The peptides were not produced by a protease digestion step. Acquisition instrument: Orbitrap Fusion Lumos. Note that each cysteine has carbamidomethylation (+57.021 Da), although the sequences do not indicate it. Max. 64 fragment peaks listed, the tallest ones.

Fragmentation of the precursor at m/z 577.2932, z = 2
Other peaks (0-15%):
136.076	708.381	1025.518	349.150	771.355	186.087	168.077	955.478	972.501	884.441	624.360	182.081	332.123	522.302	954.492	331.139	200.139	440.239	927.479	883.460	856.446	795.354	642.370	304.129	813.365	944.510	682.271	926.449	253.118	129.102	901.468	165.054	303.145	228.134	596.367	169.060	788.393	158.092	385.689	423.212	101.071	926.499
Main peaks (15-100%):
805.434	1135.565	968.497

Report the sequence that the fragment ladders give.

The precursor sits at m/z 577.2932 with charge 2+, so the neutral mass is 1152.572 Da.

y series, read from the C-terminus, starting from water plus a proton (19.018):
y1 182.081: +163.063 = Y
y2 253.118: +71.037 = A
y4 522.302: +269.184 = a gap that fits L/I + R (order open)
y5 708.381: +186.079 = W
y6 805.434: +97.053 = P
y7 968.497: +163.063 = Y
y8 1025.518: +57.021 = G
Going from the last y ion to the whole peptide (MH+): 128.06 = Q

Start at 1.007 (a proton) and follow the b series from the N-terminus:
b2 186.087: +185.080 = a gap that fits A + N, or G + Q (order open)
b3 349.150: +163.063 = Y
b(n) 901.468: +552.318 = an unread stretch
b(n) 972.501: +71.033 = A
Last b -> MH+ - H2O (whole peptide): 163.07 = Y

What the steps support is QGYPW[269.184]AY; they leave the rest open.

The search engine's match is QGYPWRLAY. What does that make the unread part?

RL weighs 269.185, for the gap of 269.184.
Peptide mass: 1152.572 Da (calculated).

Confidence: 99%
Ions assigned:
| m/z | ion |
|---|---|
| 101.071 | a(1) |
| 136.076 | Imm-Y |
| 158.092 | a(2) |
| 168.077 | b(2)-H2O |
| 169.060 | b(2)-NH3 |
| 182.081 | y(1) |
| 186.087 | b(2) |
| 253.118 | y(2) |
| 331.139 | b(3)-H2O |
| 332.123 | b(3)-NH3 |
| 349.150 | b(3) |
| 385.689 | b(6)-H2O^2 |
| 440.239 | internal-PWR |
| 522.302 | y(4) |
| 624.360 | internal-PWRLA |
| 708.381 | y(5) |
| 771.355 | b(6)-NH3 |
| 805.434 | y(6) |
| 883.460 | b(7)-H2O |
| 884.441 | b(7)-NH3 |
| 901.468 | b(7) |
| 944.510 | a(8) |
| 954.492 | b(8)-H2O |
| 955.478 | b(8)-NH3 |
| 968.497 | y(7) |
| 972.501 | b(8) |
| 1025.518 | y(8) |